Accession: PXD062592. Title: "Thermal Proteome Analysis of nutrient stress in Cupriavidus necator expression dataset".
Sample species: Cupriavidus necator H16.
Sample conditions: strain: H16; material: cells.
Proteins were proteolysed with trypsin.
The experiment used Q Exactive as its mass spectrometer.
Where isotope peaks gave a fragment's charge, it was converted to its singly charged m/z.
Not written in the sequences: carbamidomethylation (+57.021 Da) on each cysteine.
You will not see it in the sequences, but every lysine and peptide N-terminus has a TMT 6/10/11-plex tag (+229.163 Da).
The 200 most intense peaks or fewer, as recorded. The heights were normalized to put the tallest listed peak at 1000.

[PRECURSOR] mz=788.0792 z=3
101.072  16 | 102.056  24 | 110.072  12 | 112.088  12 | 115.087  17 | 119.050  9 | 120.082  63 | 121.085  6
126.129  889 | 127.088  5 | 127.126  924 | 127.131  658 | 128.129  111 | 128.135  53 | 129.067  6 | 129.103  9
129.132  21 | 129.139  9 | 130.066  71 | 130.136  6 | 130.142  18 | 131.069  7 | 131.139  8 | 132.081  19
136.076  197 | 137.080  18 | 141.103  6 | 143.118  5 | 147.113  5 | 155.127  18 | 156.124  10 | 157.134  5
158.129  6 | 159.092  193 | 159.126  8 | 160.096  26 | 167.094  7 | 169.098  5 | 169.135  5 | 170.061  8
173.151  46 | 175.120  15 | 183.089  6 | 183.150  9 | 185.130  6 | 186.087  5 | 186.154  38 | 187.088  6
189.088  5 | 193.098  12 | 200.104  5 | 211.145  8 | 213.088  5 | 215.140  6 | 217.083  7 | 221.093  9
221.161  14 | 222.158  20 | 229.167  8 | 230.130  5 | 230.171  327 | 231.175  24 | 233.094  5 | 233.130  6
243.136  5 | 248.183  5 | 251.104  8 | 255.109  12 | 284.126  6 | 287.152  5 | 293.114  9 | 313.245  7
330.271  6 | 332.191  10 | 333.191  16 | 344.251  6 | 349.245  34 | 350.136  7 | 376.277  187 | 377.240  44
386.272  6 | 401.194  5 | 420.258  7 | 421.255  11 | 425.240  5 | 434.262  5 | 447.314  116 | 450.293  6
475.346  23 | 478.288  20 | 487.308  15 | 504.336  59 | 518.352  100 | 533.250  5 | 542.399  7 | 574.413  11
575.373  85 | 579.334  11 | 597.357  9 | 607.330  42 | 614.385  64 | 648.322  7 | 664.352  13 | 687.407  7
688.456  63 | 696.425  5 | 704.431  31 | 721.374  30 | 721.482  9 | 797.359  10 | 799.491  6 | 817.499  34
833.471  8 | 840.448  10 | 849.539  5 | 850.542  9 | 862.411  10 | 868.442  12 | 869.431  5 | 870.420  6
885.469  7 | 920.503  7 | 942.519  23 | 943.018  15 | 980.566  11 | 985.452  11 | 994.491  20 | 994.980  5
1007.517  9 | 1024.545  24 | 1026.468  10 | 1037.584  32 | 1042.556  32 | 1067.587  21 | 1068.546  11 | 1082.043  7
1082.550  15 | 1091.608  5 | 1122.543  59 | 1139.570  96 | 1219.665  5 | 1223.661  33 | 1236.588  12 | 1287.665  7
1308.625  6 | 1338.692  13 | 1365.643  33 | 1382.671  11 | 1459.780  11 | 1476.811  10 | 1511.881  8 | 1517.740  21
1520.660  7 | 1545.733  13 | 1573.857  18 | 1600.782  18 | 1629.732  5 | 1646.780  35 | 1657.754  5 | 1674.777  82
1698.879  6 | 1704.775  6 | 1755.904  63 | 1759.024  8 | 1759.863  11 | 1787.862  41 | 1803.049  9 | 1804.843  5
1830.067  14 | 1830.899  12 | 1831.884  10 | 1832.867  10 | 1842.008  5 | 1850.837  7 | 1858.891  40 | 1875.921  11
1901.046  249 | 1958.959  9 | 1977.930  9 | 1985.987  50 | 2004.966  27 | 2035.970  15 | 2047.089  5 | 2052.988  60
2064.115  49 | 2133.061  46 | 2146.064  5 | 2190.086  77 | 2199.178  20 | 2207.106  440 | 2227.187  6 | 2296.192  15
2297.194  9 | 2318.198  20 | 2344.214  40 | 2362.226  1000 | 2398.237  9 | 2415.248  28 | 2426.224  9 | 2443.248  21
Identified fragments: 376.277 [y1], 504.336 [y2], 575.373 [y3], 688.456 [y4], 817.499 [y5], 980.566 [y6], 1037.584 [y7], 1223.661 [y8], 1338.692 [y9], 1698.879 [y12], 1755.904 [y13], 1985.987 [y15], 377.240 [b1], 478.288 [b2], 607.330 [b3], 664.352 [b4], 721.374 [b5], 868.442 [b6], 1024.545 [b7], 1139.570 [b8], 1382.671 [b10], 1545.733 [b11], 1674.777 [b12], 1787.862 [b13], 1858.891 [b14], 487.308 [y2-NH3], 799.491 [y5-H2O], 1007.517 [b7-NH3], 1122.543 [b8-NH3], 1308.625 [b9-NH3], 1365.643 [b10-NH3], 1657.754 [b12-NH3], 349.245 [a1], 450.293 [a2], 579.334 [a3], 840.448 [a6], 1517.740 [a11], 1646.780 [a12], 1759.863 [a13], 1830.899 [a14], 2362.226 [p], 350.136 [int GYE], 101.072 [immonium Q], 102.056 [immonium E], 112.088 [immonium R-NH3], 120.082 [immonium F], 136.076 [immonium Y], 159.092 [immonium W], 230.171 [cleaved tag], 126.129 [reporter], 127.126 [reporter], 127.131 [reporter], 128.129 [reporter], 128.135 [reporter], 129.132 [reporter], 129.139 [reporter], 130.136 [reporter], 130.142 [reporter], 131.139 [reporter], 121.085 [immonium F M+1], 137.080 [immonium Y M+1], 160.096 [immonium W M+1], 231.175 [cleaved tag M+1]
Matches:
1. FTEGGFRDWGYELAQK, high
PTMs: only the fixed ones
Error: -0.1 ppm
Backbone bonds with an ion: 15 of 15
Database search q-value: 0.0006
Measured neutral mass: 2361.216 Da
Order not shown by the fragments: none